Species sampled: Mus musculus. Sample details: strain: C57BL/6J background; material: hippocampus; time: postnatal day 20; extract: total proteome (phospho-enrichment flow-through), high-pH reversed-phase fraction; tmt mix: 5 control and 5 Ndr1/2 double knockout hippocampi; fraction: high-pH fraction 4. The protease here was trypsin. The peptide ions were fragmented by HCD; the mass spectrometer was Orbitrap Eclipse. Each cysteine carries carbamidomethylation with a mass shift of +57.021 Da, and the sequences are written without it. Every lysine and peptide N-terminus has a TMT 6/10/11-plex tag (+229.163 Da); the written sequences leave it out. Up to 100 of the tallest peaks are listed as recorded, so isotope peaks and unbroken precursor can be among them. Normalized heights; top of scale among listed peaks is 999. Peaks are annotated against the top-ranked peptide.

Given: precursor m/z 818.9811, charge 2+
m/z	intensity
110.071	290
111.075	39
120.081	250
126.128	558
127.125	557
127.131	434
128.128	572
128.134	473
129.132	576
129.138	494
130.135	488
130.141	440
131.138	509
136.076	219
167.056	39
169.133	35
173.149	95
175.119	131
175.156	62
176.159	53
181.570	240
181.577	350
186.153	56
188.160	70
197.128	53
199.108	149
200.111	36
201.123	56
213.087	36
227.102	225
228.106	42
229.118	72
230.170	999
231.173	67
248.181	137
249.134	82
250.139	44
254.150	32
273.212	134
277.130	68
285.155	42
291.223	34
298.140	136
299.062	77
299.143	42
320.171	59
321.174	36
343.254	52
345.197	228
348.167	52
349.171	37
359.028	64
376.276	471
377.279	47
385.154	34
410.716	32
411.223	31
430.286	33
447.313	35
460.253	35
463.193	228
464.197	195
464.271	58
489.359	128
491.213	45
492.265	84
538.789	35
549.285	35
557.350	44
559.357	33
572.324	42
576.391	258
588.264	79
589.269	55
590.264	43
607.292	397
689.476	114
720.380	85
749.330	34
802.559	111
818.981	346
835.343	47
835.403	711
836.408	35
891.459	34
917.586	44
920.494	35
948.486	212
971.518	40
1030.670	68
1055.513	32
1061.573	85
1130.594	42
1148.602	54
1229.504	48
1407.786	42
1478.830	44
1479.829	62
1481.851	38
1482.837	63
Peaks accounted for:
y1 +K 376.276
y2 +L 489.359
y3 +S 576.391
y4 +I 689.476
y5 +I 802.559
y6 +D 917.586
y7 +L 1030.670
b1 +D 345.197
b2 +F 492.265
b3 +D 607.292
b4 +L 720.380
b5 +D 835.403
b6 +I 948.486
b7 +I 1061.573
b8 +S 1148.602
b8-H2O 1130.594
a2 464.271
a6 920.494
parent++ 818.981
FDLD internal 491.213
imm(F) 120.081
tag ion 230.170
tag reporter 126.128
tag reporter 127.125
tag reporter 127.131
tag reporter 128.128
tag reporter 128.134
tag reporter 129.132
tag reporter 129.138
tag reporter 130.135
tag reporter 130.141
tag reporter 131.138
tag ion 13C 231.173
y1 13C 377.279
b5 13C 836.408
Proposed peptide: DFDLDIISLK (near certain, 99%)
Precursor error: -0.8 ppm
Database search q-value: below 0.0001
Observed mass: 1635.948 Da
Residues whose order the peaks leave open: none